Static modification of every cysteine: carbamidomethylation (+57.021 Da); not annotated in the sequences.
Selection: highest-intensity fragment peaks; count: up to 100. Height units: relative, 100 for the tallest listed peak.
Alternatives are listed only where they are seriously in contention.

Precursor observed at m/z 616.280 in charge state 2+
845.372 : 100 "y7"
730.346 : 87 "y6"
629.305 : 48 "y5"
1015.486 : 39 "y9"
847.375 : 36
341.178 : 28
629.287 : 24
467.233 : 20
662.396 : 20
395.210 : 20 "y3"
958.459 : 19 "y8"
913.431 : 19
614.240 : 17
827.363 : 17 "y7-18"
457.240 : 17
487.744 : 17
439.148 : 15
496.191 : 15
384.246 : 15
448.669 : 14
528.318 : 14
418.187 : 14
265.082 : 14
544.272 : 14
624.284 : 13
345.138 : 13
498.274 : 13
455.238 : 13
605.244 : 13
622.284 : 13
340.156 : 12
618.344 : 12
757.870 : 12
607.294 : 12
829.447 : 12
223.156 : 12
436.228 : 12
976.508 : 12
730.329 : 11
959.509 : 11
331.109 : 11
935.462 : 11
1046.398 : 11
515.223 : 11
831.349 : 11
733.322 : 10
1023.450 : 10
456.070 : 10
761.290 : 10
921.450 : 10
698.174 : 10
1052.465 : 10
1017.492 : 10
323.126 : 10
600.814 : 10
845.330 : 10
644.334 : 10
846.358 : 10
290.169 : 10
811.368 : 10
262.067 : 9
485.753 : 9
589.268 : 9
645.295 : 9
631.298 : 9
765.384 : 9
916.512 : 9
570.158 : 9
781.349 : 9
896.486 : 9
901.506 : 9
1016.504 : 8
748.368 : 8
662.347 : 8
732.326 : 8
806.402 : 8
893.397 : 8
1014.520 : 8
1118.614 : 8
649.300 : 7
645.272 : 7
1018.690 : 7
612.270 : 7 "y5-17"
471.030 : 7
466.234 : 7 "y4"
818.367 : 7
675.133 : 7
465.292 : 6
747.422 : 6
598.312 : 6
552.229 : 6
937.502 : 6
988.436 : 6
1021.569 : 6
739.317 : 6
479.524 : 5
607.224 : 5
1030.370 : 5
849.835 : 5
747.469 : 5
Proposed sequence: ESGIDTYAYGR [99%]
PTMs: none
Organism: Mus musculus

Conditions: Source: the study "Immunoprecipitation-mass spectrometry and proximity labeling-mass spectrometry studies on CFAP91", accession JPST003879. Sample source (organism): Mus musculus. Sample details: method: nanoLC-MS/MS, timsTOF Pro. Digestion was done with trypsin.